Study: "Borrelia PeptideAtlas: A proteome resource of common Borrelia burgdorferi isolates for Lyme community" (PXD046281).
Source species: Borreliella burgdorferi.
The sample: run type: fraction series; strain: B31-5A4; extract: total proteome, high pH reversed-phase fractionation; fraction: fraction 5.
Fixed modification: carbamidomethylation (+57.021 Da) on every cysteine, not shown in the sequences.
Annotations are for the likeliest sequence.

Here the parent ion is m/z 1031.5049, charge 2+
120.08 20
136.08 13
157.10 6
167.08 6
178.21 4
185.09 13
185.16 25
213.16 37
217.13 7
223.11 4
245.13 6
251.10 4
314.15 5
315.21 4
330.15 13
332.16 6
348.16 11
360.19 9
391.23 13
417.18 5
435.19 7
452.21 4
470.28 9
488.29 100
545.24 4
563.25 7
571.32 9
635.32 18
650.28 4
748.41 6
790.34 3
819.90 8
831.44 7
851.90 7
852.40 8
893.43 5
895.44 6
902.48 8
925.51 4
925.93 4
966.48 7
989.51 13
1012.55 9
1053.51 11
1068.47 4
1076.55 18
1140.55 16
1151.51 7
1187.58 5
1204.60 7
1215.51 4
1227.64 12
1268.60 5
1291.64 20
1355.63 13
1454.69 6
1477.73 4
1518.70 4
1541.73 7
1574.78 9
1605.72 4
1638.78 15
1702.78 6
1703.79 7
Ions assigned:
| m/z | ion |
|---|---|
| 391.23 | y3 +PFK |
| 488.29 | y4 +P |
| 635.32 | y5 +M(ox) |
| 748.41 | y6 +I |
| 895.44 | y7 +M(ox) |
| 966.48 | y8 +A |
| 1053.51 | y9 +S |
| 1140.55 | y10 +S |
| 1268.60 | y11 +Q |
| 1355.63 | y12 +S |
| 1518.70 | y13 +Y |
| 1605.72 | y14 +S |
| 1702.78 | y15 +P |
| 851.90 | y15(2+) |
| 213.16 | b2 +VL |
| 470.28 | y4-H2O |
| 571.32 | y5-CH4SO |
| 831.44 | y7-CH4SO |
| 902.48 | y8-CH4SO |
| 989.51 | y9-CH4SO |
| 1076.55 | y10-CH4SO |
| 1204.60 | y11-CH4SO |
| 1291.64 | y12-CH4SO |
| 1454.69 | y13-CH4SO |
| 1541.73 | y14-CH4SO |
| 1638.78 | y15-CH4SO |
| 819.90 | y15-CH4SO(2+) |
| 185.16 | a2 |
| 157.10 | int PS-CO |
| 167.08 | int PS-H2O |
| 185.09 | int PS |
| 217.13 | int FP-CO |
| 223.11 | int SY-CO |
| 245.13 | int FP |
| 251.10 | int SY |
| 314.15 | int FPS-H2O |
| 330.15 | int PSY-H2O |
| 332.16 | int FPS |
| 348.16 | int PSY |
| 435.19 | int PSYS |
| 563.25 | int PSYSQ |
| 650.28 | int PSYSQS |
| 120.08 | imm. F |
| 136.08 | imm. Y |
| 852.40 | y15(2+) iso1 |
| 1703.79 | y15 iso1 |
Suggested sequence: VLFPSYSQSSAM(ox)IM(ox)PPFK
Assignment confidence: secure
Next best: none close
Elemental formula: C95H144N20O27S2; Error: +0.1 ppm; Backbone bonds with an ion: 14 of 17; Precursor neutral mass: 2060.995 Da; Residues the ladder does not order: V1-L2, P16-K18